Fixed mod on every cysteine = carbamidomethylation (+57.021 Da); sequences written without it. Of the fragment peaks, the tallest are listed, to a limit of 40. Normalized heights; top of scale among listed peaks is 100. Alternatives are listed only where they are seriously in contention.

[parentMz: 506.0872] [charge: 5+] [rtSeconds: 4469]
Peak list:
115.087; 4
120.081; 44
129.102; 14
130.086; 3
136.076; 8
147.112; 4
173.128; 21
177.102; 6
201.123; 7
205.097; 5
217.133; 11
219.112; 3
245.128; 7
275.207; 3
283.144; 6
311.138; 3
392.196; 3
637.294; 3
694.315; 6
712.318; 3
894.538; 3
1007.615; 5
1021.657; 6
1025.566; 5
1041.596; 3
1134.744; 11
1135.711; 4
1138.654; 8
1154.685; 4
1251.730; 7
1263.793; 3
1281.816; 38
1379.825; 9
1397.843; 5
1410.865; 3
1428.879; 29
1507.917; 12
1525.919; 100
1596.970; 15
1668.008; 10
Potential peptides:
  TVYFGSGFAAPFFIVRHQLLKK (almost certain)
Modifications: none
Theoretical neutral mass: 2525.3947 Da
Mass error: +1.9 ppm
Bond coverage: 9 of 21
From protein: Cytochrome c oxidase subunit 7C, mitochondrial (Cox7c, P17665)
Location: 42-63
Neutral mass: 2525.400 Da
Identified fragments: [(120.081, "Imm-F"), (1281.816, "y10"), (1428.879, "y11"), (173.128, "a2"), (1596.970, "y13"), (129.102, "y1-H2O"), (1134.744, "y9"), (217.133, "int. PF-CO"), (1668.008, "y14"), (136.076, "Imm-Y"), (201.123, "b2"), (245.128, "int. PF"), (1021.657, "y8"), (283.144, "int. YF-CO"), (177.102, "int. FG-CO"), (694.315, "b7-H2O"), (205.097, "int. FG"), (147.112, "y1"), (275.207, "y2"), (637.294, "b6-H2O"), (130.086, "y1-NH3"), (392.196, "int. PFF"), (219.112, "int. FA"), (311.138, "int. YF")]

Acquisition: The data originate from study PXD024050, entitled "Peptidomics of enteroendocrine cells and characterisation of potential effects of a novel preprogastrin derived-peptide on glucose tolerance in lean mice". Organism of origin: Mus musculus. The peptides went into the measurement without being digested by a protease. Note that the instrument was Q Exactive.